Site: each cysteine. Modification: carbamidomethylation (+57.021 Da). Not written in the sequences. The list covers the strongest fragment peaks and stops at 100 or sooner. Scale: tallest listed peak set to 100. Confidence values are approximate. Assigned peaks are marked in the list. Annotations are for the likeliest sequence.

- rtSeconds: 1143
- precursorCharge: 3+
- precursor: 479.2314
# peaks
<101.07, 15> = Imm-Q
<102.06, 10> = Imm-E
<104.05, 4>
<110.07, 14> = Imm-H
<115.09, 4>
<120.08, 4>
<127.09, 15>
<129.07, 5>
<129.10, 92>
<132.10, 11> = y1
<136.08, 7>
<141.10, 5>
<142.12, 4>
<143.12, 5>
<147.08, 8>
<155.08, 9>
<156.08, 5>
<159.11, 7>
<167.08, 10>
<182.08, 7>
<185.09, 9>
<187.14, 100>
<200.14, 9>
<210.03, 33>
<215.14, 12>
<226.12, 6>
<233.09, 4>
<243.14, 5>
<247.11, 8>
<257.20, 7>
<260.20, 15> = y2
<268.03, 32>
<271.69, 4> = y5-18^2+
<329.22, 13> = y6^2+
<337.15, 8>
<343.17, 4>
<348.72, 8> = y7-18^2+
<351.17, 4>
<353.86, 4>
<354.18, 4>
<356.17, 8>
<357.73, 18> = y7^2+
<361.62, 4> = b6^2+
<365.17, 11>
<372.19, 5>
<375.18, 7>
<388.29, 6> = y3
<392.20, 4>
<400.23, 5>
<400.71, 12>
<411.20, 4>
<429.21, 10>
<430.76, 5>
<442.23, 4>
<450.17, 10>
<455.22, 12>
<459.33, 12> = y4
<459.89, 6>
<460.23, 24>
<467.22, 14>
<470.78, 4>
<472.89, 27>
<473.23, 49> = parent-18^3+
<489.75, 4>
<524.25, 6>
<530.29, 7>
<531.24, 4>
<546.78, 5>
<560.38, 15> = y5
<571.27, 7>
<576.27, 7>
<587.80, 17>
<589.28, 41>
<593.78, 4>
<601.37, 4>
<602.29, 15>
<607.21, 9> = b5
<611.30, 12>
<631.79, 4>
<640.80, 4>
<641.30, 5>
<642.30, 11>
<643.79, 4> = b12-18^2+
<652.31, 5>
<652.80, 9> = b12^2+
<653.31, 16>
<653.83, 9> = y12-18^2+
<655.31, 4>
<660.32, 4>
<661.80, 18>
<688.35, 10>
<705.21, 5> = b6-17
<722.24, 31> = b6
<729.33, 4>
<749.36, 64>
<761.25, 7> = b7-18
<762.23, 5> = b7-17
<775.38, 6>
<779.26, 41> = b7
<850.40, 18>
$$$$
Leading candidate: (pyro)-QDNHEDGPTAKKL
How sure: secure
Alternatives: n/a
PTMs: cyclisation to pyroglutamate on the N-terminus; Molecular formula: C60H94N18O23; Calculated monoisotopic mass: 1434.6739 Da; Matched intensity: 25%; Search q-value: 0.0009; From protein: X-ray repair cross-complementing protein 5 (XRCC5, P13010); Residues: 555-567; Measured neutral mass: 1434.672 Da; Order not shown by the fragments: Q1-E5
Apparently also in the isolation window: TIENKTPQGREY/3 at m/z 479.24, with 182.08: y1 | 215.14: b2 | 467.22: y3 | 524.25: y4 | 652.31: y5 | 749.36: y6 | 850.40: y7

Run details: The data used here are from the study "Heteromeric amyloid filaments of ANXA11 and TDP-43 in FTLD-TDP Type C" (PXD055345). Derived from Homo sapiens. Experimental condition: material: prefrontal cortex, sarkosyl-insoluble filament extract; clinical group: FTLD-TDP type C; extract: sarkosyl-insoluble, chymotrypsin digest; fraction: 1. The peptides result from digestion with chymotrypsin. Acquired on Q Exactive Plus with HCD.